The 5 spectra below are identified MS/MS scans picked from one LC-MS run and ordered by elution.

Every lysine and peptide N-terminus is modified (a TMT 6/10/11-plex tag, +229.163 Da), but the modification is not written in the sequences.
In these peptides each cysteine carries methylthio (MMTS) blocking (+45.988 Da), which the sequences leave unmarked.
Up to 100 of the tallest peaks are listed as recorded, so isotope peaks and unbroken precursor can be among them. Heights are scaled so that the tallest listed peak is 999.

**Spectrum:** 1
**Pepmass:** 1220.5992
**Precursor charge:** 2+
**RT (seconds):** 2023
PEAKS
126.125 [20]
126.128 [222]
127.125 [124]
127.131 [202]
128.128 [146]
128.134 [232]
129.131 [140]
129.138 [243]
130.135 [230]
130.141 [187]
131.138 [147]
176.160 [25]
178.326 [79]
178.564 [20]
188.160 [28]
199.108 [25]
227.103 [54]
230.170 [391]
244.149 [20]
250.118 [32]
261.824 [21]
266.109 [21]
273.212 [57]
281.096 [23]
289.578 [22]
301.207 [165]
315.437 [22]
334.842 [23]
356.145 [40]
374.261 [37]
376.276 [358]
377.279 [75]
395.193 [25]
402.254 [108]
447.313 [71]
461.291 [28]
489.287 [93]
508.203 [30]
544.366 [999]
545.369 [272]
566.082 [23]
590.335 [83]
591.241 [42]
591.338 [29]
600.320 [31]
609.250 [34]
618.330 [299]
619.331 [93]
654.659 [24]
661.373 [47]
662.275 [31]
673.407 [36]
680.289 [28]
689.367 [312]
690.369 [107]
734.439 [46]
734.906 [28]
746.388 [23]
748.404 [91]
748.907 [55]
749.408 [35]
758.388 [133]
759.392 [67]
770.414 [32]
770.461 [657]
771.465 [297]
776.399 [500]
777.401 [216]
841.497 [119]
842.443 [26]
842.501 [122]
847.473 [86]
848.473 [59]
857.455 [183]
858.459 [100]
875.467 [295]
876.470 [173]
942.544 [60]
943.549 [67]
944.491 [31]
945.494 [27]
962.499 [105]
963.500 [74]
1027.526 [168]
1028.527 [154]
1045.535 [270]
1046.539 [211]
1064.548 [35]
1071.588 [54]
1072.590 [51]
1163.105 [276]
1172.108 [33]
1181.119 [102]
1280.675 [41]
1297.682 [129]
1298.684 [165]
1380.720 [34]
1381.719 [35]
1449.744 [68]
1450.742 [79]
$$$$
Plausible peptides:
1. ATSEASVST[Phospho]PEETAPEPAK: 0.98
Explained intensity: 86%
Backbone bonds with an ion: 17 of 18
Protein's organism: Mus musculus
Peaks accounted for: 544.366 y3+; 770.461 y5+; 776.399 b6+; 230.170 tag ion; 376.276 y1+; 689.367 b5+; 618.330 b4+; 771.465 y5+ 13C; 875.467 b7+; 545.369 y3+ 13C; 1045.535 b9-H3PO4+; 129.138 tag reporter; 128.134 tag reporter; 130.135 tag reporter; 126.128 tag reporter; 777.401 b6+ 13C; 1046.539 b9-H3PO4+ 13C; 127.131 tag reporter; 130.141 tag reporter; 857.455 b7-H2O+; 876.470 b7+ 13C; 1298.684 y10+ 13C; 301.207 b1+; 131.138 tag reporter; 128.128 tag reporter; 129.131 tag reporter; 758.388 b6-H2O+; 1297.682 y10+; 127.125 tag reporter; 842.501 y6+ 13C; 841.497 y6+; 402.254 b2+; 690.369 b5+ 13C; 962.499 b8+; 858.459 b7-H2O+ 13C; 489.287 b3+; 619.331 b4+ 13C; 748.404 a6+; 847.473 a7+; 590.335 a4+; 377.279 y1+ 13C; 963.500 b8+ 13C; 447.313 y2+; 759.392 b6-H2O+ 13C; 943.549 y7+ 13C; 942.544 y7+; 848.473 a7+ 13C; 273.212 a1+; 227.103 int. PE; 1071.588 y8+; 1072.590 y8+ 13C; 661.373 a5+; 356.145 int. PEE; 374.261 a2+; 673.407 y4+; 749.408 a6+ 13C; 1381.719 y11-H3PO4+ 13C; 1380.720 y11-H3PO4+; 944.491 b8-H2O+; 600.320 b4-H2O+; 591.338 a4+ 13C; 461.291 a3+; 945.494 b8-H2O+ 13C; 395.193 int. APEP; 199.108 int. PE-CO; 126.125 tag reporter

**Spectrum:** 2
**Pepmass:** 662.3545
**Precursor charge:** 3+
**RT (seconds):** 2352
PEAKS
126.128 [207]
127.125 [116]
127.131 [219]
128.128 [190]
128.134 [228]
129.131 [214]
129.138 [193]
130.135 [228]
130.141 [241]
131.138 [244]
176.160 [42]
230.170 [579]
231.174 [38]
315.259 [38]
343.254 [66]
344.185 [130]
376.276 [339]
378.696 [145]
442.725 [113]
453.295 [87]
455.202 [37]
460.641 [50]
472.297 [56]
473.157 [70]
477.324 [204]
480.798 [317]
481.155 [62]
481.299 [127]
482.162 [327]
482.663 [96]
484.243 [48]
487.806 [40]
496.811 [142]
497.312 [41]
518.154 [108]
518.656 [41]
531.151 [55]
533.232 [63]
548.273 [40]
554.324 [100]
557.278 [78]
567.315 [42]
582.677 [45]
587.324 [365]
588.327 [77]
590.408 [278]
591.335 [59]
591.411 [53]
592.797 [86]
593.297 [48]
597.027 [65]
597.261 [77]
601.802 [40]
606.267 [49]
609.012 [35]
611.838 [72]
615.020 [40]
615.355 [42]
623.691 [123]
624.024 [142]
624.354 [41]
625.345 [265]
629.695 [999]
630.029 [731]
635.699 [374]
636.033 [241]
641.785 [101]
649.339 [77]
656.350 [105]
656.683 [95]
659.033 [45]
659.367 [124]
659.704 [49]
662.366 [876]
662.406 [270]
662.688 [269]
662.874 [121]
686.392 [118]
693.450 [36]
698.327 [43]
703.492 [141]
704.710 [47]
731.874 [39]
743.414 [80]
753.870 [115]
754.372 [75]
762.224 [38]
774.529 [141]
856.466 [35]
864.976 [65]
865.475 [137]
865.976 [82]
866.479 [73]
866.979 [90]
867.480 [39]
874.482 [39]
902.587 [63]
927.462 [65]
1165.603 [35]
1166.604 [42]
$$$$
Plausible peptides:
1. GERDS[Phospho]QTQAILTK: 0.99
Explained intensity: 50%
Backbone bonds with an ion: 7 of 12
Protein's organism: Mus musculus
Peaks accounted for: 629.695 prec-H3PO4+++; 630.029 prec-H3PO4+++ 13C; 230.170 tag ion; 376.276 y1+; 590.408 y3+; 131.138 tag reporter; 130.141 tag reporter; 128.134 tag reporter; 130.135 tag reporter; 127.131 tag reporter; 129.131 tag reporter; 126.128 tag reporter; 477.324 y2+; 129.138 tag reporter; 128.128 tag reporter; 378.696 b5-H3PO4++; 703.492 y4+; 774.529 y5+; 344.185 b4++; 127.125 tag reporter; 442.725 b6-H3PO4++; 656.350 prec-H2O+++; 641.785 b9++; 554.324 b3-H2O+; 656.683 prec-H2O+++ 13C; 592.797 b9-H3PO4++; 557.278 b8-H3PO4++; 649.339 b10-H3PO4++; 597.261 b8-H2O++; 533.232 b7-H2O++; 902.587 y6+; 591.411 y3+ 13C; 606.267 b8++; 593.297 b9-H3PO4++ 13C; 698.327 b10++; 231.174 tag ion 13C

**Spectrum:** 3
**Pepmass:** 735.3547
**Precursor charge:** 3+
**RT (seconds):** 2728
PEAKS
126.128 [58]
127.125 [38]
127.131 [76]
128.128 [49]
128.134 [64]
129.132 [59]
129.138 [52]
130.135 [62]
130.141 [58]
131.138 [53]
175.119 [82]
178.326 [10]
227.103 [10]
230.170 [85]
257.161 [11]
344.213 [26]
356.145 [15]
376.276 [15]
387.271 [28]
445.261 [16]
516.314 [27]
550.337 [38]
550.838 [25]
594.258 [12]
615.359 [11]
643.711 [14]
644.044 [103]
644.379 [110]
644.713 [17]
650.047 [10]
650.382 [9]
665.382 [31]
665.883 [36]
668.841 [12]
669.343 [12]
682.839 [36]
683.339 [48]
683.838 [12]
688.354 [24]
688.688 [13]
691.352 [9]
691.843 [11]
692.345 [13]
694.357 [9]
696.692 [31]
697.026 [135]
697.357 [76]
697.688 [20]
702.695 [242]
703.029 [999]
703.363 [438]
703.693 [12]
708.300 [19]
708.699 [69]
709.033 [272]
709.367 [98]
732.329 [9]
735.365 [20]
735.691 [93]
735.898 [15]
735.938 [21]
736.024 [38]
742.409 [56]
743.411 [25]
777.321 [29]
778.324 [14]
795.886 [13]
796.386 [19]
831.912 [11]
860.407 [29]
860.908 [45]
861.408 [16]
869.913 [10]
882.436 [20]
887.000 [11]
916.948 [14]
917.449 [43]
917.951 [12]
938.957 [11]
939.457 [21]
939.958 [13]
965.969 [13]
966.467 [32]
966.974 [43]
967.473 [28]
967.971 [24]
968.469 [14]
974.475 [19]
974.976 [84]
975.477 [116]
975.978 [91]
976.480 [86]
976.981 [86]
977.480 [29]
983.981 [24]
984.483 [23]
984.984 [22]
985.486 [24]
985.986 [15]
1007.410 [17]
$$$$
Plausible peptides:
1. NTCNS[Phospho]TEKPEELVR: 0.95
Explained intensity: 31%
Backbone bonds with an ion: 10 of 13
Protein's organism: Mus musculus
Peaks accounted for: 702.695 prec-H3PO4+++; 230.170 tag ion; 175.119 y1+; 127.131 tag reporter; 128.134 tag reporter; 130.135 tag reporter; 129.132 tag reporter; 130.141 tag reporter; 126.128 tag reporter; 742.409 y6+; 131.138 tag reporter; 129.138 tag reporter; 128.128 tag reporter; 683.339 b8-H3PO4++ 13C; 860.908 b11-H3PO4++ 13C; 550.337 y7++; 127.125 tag reporter; 682.839 b8-H3PO4++; 665.883 y9++ 13C; 665.382 y9++; 860.407 b11-H3PO4++; 777.321 b5-H3PO4+; 387.271 y3+; 516.314 y4+; 344.213 b1+; 550.838 y7++ 13C; 743.411 y6+ 13C; 708.300 b4+; 796.386 b10-H3PO4++ 13C; 1007.410 b7-H3PO4+; 445.261 b2+; 861.408 b11-H3PO4++ 13C2; 356.145 int. PEE; 916.948 b12-H3PO4++; 778.324 b5-H3PO4+ 13C; 795.886 b10-H3PO4++; 594.258 b3+; 683.838 b8-H3PO4++ 13C2; 257.161 y2-NH3+

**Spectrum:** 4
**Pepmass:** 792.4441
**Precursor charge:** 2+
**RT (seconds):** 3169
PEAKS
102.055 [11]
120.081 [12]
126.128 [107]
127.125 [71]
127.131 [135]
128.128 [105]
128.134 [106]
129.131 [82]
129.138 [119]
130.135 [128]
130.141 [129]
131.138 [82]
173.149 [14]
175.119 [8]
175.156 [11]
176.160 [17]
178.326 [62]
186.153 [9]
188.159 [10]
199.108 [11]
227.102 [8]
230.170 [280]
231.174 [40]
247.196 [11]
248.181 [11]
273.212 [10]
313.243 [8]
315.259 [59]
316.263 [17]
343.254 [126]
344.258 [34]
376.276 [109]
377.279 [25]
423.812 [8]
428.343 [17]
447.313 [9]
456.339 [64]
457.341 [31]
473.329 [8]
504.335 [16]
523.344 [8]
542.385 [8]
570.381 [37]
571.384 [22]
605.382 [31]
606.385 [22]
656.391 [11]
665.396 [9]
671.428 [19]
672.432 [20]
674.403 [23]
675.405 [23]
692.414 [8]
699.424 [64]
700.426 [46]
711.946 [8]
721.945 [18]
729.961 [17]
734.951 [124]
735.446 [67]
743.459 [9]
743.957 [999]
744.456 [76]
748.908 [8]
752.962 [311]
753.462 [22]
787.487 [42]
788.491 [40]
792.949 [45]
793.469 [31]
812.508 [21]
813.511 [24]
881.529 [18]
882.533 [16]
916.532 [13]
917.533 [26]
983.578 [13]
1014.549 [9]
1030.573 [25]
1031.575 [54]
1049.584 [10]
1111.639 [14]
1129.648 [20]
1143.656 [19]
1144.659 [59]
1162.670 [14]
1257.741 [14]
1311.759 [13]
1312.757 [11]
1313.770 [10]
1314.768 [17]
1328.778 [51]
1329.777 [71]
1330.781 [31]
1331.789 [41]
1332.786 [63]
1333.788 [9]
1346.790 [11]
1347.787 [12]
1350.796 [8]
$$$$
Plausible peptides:
1. LINELS[Phospho]TQK: 0.98
Explained intensity: 47%
Backbone bonds with an ion: 8 of 8
Protein's organism: Mus musculus
Peaks accounted for: 230.170 tag ion; 127.131 tag reporter; 130.141 tag reporter; 130.135 tag reporter; 343.254 b1+; 129.138 tag reporter; 376.276 y1+; 126.128 tag reporter; 128.134 tag reporter; 128.128 tag reporter; 129.131 tag reporter; 131.138 tag reporter; 127.125 tag reporter; 699.424 b4+; 456.339 b2+; 315.259 a1+; 700.426 b4+ 13C; 787.487 y5-H3PO4+; 231.174 tag ion 13C; 788.491 y5-H3PO4+ 13C; 570.381 b3+; 344.258 b1+ 13C; 605.382 y3+; 457.341 b2+ 13C; 1030.573 y7-H3PO4+; 377.279 y1+ 13C; 674.403 y4-H3PO4+; 571.384 b3+ 13C; 606.385 y3+ 13C; 812.508 b5+; 671.428 a4+; 1143.656 y8-H3PO4+; 881.529 b6-H3PO4+; 428.343 a2+; 316.263 a1+ 13C; 504.335 y2+; 882.533 b6-H3PO4+ 13C; 916.532 y6-H3PO4+; 102.055 imm E; 743.459 prec-H3PO4++; 542.385 a3+

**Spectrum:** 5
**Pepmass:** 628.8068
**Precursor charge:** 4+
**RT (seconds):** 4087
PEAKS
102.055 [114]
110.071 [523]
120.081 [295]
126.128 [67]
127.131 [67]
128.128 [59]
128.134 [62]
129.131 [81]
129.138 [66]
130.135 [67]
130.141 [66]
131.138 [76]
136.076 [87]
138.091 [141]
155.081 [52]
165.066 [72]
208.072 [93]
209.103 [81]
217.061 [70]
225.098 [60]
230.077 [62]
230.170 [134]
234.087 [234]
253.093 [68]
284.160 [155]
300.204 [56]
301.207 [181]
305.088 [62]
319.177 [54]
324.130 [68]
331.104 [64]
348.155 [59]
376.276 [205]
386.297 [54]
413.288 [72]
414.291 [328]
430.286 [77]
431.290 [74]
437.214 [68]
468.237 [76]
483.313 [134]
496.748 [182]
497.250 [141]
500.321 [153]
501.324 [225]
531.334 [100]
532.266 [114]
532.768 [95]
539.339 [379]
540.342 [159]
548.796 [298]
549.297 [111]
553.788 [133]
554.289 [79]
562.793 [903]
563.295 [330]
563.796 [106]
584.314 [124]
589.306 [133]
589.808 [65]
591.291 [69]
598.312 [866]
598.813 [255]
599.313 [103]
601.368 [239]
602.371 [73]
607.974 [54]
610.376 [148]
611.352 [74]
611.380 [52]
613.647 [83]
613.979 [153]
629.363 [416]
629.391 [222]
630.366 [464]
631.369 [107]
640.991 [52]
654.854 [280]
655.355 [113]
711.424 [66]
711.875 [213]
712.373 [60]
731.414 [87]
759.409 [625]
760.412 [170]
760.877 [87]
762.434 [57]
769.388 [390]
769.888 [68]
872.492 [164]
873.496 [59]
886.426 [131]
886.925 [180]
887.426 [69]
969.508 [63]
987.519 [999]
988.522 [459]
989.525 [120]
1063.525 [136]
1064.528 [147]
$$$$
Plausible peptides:
1. LSTYS[Phospho]DGGAFFSATSTAYK: 0.85
2. LST[Phospho]YSDGGAFFSATSTAYK: 0.05
The doubt is over which residue is modified.
Explained intensity: 17%
Backbone bonds with an ion: 7 of 18
Peaks accounted for (best match): 539.339 y2+; 120.081 imm F; 711.875 y11++; 376.276 y1+; 540.342 y2+ 13C; 610.376 y3+; 1064.528 b9-H3PO4+ 13C; 1063.525 b9-H3PO4+; 230.170 tag ion; 531.334 b3+; 136.076 imm Y; 129.131 tag reporter; 430.286 b2+; 131.138 tag reporter; 126.128 tag reporter; 130.135 tag reporter; 127.131 tag reporter; 129.138 tag reporter; 711.424 y4+; 130.141 tag reporter; 128.134 tag reporter; 712.373 y11++ 13C; 128.128 tag reporter; 611.380 y3+ 13C

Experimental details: Sampled organism(s): Mus musculus. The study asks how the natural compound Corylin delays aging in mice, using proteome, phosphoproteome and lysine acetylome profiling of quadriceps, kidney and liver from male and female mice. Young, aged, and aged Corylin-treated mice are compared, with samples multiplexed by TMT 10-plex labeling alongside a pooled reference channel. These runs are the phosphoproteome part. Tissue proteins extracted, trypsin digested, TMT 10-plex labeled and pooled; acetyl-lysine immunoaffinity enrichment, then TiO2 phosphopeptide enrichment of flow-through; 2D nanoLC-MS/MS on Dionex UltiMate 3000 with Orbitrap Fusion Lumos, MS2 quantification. Sample conditions: strain: C57BL/6J; material: quadriceps muscle; extract: TiO2 phosphopeptide enrichment (acetyl-lysine flow-through); sex: male; mixed groups: young, aged, aged + Corylin, pooled reference. The digesting enzyme was trypsin. The measurements were made on Orbitrap Fusion Lumos.